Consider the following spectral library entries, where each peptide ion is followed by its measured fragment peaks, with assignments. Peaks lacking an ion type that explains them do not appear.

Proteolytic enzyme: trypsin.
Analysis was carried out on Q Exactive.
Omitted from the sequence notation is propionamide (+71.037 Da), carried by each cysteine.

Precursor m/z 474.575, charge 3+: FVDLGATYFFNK
120.081=9999 <F immonium>
129.103=2003 <y1-H2O>
130.087=563 <y1-NH3>
136.076=4599 <Y immonium>
143.118=237 <int(LG-CO)>
147.113=1019 <y1>
171.113=402 <int(LG)>
187.107=229 <int(VD-CO)>
201.124=2082 <int(DL-CO)>
212.103=242 <int(GAT-H2O)>
215.103=308 <int(VD)>
219.150=2043 <a2>
229.118=556 <int(DL)>
230.114=218 <int(GAT)>
237.123=1095 <int(TY-CO)>
242.151=197 <int(LGA)>
244.130=620 <y2-NH3>
247.146=528 <b2>
261.157=1982 <y2>
262.118=293 <int(FN)>
265.119=242 <int(TY)>
267.148=550 <int(FF-CO)>
283.144=559 <int(YF-CO)>
286.140=752 <int(DLG)>
295.144=358 <int(FF)>
311.139=438 <int(YF)>
357.178=366 <int(DLGA)>
362.171=857 <b3>
391.200=230 <y3-NH3>
408.225=1656 <y3>
532.277=248 <b5>
555.294=1777 <y4>
686.346=105 <b7-H2O>
718.355=773 <y5>
929.458=456 <y8-H2O>
ID confidence: high

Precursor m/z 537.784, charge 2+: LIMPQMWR
101.071=832 <Q immonium>
104.053=2359 <M immonium>
112.087=400 <R-NH3 immonium>
158.092=630 <y1-NH3>
159.092=1443 <W immonium>
175.119=4394 <y1>
199.181=8925 <a2>
227.176=4431 <b2>
344.173=373 <y2-NH3>
350.666=532 <y5-NH3++>
357.159=866 <int(MPQ)>
359.179=3305 <y5++>
492.238=1203 <y3>
603.276=393 <y4-NH3>
620.295=1350 <y4>
700.324=601 <y5-NH3>
717.350=9999 <y5>
831.365=438 <y6-NH3>
848.392=5756 <y6>
961.476=662 <y7>
ID confidence: high

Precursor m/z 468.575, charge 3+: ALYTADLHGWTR
110.072=3891 <H immonium>
136.076=9999 <Y immonium>
145.097=712 <int(TA-CO)>
155.081=364 <int(TA-H2O)>
157.134=6498 <a2>
158.093=602 <y1-NH3>
159.092=930 <W immonium>
173.092=460 <int(TA)>
175.119=2536 <y1>
185.129=1211 <b2>
237.123=1543 <int(YT-CO)>
247.108=852 <int(YT-H2O)>
251.150=455 <int(LH)>
265.120=781 <int(YT)>
276.167=447 <y2>
288.119=1273 <int(TAD)>
328.667=2081 <y5++>
366.177=353 <int(DLH)>
385.208=1008 <y6++>
442.723=873 <y7++>
451.184=473 <int(YTAD)>
462.730=393 <b9-H2O++>
478.241=1135 <y8++>
502.263=953 <b5-H2O>
519.268=3979 <y4>
528.765=1490 <y9++>
601.293=310 <y10-H2O++>
610.299=464 <y10++>
656.328=2929 <y5>
769.412=1463 <y6>
884.437=1230 <y7>
955.474=1592 <y8>
1056.527=582 <y9>
ID confidence: high

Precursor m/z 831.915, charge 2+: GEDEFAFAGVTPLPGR
102.055=2514 <E immonium>
120.081=9080 <F immonium>
159.077=1182 <a2>
175.119=7558 <y1>
187.071=3037 <b2>
228.136=1052 <int(AGV)>
284.088=900 <b3-H2O>
302.098=4142 <b3>
329.193=5972 <y3>
374.132=943 <int(DEF-H2O)>
392.146=2100 <int(DEF)>
431.141=851 <b4>
539.332=6340 <y5>
640.380=6404 <y6>
739.446=1888 <y7>
796.319=742 <b7>
796.469=9999 <y8>
867.506=8728 <y9>
1014.577=8744 <y10>
1085.611=9112 <y11>
1232.669=2006 <y12>
ID confidence: high